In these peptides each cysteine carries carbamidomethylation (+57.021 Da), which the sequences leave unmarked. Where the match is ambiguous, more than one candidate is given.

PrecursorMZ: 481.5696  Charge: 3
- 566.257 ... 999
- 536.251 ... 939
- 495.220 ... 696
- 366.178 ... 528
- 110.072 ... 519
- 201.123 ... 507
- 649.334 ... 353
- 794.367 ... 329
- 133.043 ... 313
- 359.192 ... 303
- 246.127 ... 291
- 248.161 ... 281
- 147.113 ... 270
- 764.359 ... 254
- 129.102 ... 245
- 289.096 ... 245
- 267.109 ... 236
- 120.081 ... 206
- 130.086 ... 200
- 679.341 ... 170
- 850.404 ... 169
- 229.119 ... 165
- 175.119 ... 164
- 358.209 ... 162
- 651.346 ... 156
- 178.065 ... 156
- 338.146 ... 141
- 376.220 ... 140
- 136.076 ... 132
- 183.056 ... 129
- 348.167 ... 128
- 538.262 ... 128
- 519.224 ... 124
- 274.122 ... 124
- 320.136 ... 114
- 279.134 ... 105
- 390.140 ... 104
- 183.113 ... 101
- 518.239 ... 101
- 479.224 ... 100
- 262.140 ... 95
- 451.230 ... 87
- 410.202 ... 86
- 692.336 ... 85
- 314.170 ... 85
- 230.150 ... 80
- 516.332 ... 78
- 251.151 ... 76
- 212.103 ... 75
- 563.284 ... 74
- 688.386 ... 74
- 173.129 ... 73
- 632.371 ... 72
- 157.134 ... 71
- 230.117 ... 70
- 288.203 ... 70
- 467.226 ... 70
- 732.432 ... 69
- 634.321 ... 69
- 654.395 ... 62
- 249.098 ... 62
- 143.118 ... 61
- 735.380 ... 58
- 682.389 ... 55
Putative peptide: DIHEALDLCQTK
Posterior probability: 0.99
Modified residues: only the fixed ones | Elemental formula: C60H99N17O22S | Cleavages seen: 10 of 11
Peak labels:
- 566.257: b5
- 536.251: y4
- 495.220: b4
- 366.178: b3
- 110.072: immonium H
- 201.123: a2
- 649.334: y5
- 794.367: b7
- 133.043: immonium C(cam)
- 359.192: y3-17
- 246.127: internal LC-28
- 248.161: y2
- 147.113: y1
- 764.359: y6
- 129.102: y1-18
- 289.096: internal CQ
- 267.109: internal HE
- 130.086: y1-17
- 679.341: b6
- 229.119: b2
- 358.209: y3-18
- 651.346: a6
- 338.146: internal HEA
- 376.220: y3
- 348.167: b3-18
- 538.262: a5
- 519.224: y4-17
- 274.122: internal LC
- 320.136: internal HEA-18
- 518.239: y4-18
- 451.230: internal IHEA
- 314.170: internal EAL
- 230.150: y2-18
- 251.151: internal IH
- 467.226: a4
- 249.098: internal HE-18

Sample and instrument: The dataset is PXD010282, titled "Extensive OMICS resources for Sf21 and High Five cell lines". Species listed for the study: Spodoptera frugiperda and Trichoplusia ni. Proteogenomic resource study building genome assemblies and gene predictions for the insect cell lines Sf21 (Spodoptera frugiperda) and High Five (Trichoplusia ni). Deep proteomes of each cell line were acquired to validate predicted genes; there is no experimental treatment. Recorded for this sample: strain: Sf21; material: cells; extract: tryptic peptides, high pH reversed-phase prefractionated; method: MaxQuant Andromeda peak list, HCD FTMS. The digestion used trypsin. Multiply charged fragments may be listed at their singly charged m/z, since the data were charge-deconvoluted.